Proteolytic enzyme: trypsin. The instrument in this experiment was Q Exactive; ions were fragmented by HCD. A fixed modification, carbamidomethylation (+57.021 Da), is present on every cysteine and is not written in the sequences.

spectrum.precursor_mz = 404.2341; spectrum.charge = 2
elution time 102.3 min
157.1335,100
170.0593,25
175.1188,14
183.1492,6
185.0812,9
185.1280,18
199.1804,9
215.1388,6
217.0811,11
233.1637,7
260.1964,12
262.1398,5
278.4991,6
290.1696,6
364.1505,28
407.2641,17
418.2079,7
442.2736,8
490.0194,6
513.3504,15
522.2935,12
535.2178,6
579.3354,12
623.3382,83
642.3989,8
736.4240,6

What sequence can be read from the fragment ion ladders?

The precursor sits at m/z 404.2341 with charge 2+, so the neutral mass is 806.454 Da.

y ladder from the C-terminus, baseline water + proton = 19.018:
y2 260.1964: +241.1786 = maybe K + L/I; order not shown
y3 407.2641: +147.0677 = F
y4 522.2935: +115.0294 = D
y5 623.3382: +101.0447 = T
y6 736.4240: +113.0858 = L/I
Difference between MH+ and the last y ion: 71.04 = A

Putting the steps together: ALTDF{241.1786}. This is not a full sequence. L = Leu or Ile.

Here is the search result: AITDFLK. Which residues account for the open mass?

241.1786: LK, 241.179 by calculation
The whole peptide comes to 806.454 Da, against 806.454 measured.

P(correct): 99%
Marked peaks: {"y2+": 260.1964, "y3+": 407.2641, "y4+": 522.2935, "y5+": 623.3382, "y6+": 736.4240, "b2+": 185.1280, "a2+": 157.1335, "internal IT": 215.1388, "internal TD": 217.0811, "internal TDF": 364.1505}